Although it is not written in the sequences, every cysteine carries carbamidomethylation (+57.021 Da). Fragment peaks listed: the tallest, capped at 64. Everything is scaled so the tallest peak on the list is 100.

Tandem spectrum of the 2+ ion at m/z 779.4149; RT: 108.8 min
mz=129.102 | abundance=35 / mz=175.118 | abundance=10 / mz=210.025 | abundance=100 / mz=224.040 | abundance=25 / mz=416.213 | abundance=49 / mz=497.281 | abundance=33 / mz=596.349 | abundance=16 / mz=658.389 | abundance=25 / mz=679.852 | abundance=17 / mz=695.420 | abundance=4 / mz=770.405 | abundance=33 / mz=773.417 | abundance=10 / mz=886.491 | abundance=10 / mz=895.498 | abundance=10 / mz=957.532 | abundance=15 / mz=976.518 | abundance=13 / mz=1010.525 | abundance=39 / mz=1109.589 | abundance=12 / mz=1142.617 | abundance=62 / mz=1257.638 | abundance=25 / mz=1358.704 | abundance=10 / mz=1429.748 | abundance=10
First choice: KATN(deam)GQALDLAAVER
Posterior probability: 0.99
Modifications: deamidation on N4
Elemental formula: C65H112N20O24
Precursor error: -0.4 ppm
Matched intensity: 49%
Bonds covered: 9 of 14
Protein: ATP-dependent RNA helicase DeaD (deaD, Q88LR1)
Location: 427-441
Protein's organism: Pseudomonas putida
Order not shown by the fragments: G5-Q6, L10-E14
Annotated peaks: 175.118 is y1; 658.389 is y6; 773.417 is y7; 886.491 is y8; 957.532 is y9; 1142.617 is y11; 1257.638 is y12; 1358.704 is y13; 679.852 is y13++; 1429.748 is y14; 416.213 is b4; 770.405 is parent-H2O++

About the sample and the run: The sample under study is from Pseudomonas putida KT2440. Recorded for this sample: strain: PaW85 (KT2440 isogenic); material: whole cells; genotype: truA deletion; medium: M9 glucose + casamino acids; time: mid-log phase. The sample was digested using trypsin. MS used: LTQ Orbitrap XL.